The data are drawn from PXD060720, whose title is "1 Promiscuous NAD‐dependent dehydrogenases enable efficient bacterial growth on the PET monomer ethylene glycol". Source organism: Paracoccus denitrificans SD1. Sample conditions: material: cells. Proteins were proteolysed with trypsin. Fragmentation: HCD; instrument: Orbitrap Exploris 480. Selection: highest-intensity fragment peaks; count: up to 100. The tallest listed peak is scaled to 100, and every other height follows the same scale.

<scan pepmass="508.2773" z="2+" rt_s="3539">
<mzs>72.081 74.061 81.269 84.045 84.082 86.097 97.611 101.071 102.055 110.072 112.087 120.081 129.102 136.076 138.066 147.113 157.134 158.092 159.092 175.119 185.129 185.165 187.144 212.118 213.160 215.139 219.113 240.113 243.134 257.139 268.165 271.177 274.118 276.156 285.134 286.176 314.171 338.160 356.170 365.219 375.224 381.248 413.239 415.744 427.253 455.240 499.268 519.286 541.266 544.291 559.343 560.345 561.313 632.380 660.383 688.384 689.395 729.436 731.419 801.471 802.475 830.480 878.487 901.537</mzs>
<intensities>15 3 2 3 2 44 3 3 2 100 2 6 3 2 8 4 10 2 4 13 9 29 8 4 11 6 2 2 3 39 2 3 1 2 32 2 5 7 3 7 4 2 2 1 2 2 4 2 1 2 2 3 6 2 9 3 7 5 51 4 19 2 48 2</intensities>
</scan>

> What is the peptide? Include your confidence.
HFAVSWLR
ID confidence: very high, 99%

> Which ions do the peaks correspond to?
imm. H (110.072) | y6+ (731.419) | y7+ (878.487) | imm. L/I (86.097) | a2+ (257.139) | b2+ (285.134) | imm. V (72.081) | y1+ (175.119) | y5+ (660.383) | b3-H2O+ (338.160) | imm. F (120.081) | y4+ (561.313) | imm. W (159.092) | prec-H2O++ (499.268) | b3+ (356.170) | y2-NH3+ (271.177) | internal FA (219.113) | b4+ (455.240) | y1-NH3+ (158.092) | y4-NH3+ (544.291) | imm. R-NH3 (112.087) | internal SW (274.118)
Probable co-eluting peptide: LVIEAIVEK, charge 2, m/z 507.32; its peaks: y1+ (147.113) | b2+ (213.160) | y2+ (276.156) | y3+ (375.224) | y5+ (559.343) | y6+ (688.384) | y7+ (801.471)